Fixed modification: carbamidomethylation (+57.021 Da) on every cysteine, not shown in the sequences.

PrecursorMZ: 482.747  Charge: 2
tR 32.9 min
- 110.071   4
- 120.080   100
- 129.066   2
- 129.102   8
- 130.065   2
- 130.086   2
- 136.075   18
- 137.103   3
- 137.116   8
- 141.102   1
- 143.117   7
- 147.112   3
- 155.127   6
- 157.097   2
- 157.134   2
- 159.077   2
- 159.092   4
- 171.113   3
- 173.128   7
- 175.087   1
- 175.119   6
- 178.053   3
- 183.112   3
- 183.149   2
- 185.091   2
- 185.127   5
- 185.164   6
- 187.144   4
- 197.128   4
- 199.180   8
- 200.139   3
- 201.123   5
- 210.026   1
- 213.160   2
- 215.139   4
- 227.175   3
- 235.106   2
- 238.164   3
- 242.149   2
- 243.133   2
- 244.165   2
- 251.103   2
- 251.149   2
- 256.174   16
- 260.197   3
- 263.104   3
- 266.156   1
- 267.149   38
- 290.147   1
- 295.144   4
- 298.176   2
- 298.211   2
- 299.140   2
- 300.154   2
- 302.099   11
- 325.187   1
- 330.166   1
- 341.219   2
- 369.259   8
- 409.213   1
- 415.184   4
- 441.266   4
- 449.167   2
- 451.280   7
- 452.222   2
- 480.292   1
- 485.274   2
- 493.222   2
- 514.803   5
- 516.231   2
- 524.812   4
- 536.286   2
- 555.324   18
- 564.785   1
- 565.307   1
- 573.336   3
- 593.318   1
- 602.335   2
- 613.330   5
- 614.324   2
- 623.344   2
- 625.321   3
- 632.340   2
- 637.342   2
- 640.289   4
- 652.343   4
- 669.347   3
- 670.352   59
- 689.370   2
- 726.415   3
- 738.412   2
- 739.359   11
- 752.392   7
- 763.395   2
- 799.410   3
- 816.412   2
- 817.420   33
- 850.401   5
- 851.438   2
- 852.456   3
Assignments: imm(F) at 120.080; y1-H2O at 137.116; y1 at 155.127; int(LT-CO) at 187.144; int(LT-H2O) at 197.128; int(LT) at 215.139; int(FD-CO) at 235.106; y2-H2O at 238.164; int(EL) at 243.133; y2 at 256.174; int(FD) at 263.104; a2 at 267.149; b2 at 295.144; int(GEL) at 300.154; int(DGE) at 302.099; y3 at 369.259; y7 2+ at 409.213; int(DGEL) at 415.184; int(FDGE) at 449.167; y4-H2O at 480.292; y5 at 555.324; y6-H2O at 652.343; y6 at 670.352; y7-H2O at 799.410; y7 at 817.420
Best candidate: FFDGELTK(+8)
Conf.: 99%
Lower-ranked matches: -
PTMs: a heavy SILAC label on K8 | Elemental formula: C39[13C]6H65N7[15N]2O14 | Calculated mass: 963.4793 Da | Intensity explained: 58% | Source protein: Glucosamine-6-phosphate deaminase 1 (GNPDA1, P46926) | Location: 173-180 | Organism: Homo sapiens | Order not fixed by the main ion series: G4-E5

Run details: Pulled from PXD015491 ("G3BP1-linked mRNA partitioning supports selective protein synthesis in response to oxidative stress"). Taxon: Homo sapiens. The sample: strain: PC-3; material: cells; extract: streptavidin pull-down of APEX-biotinylated proteins; silac mix: light empty-vector APEX control and heavy APEX-G3BP1. The proteins had been digested by trypsin. How were the spectra acquired? On Orbitrap Fusion Lumos, using HCD.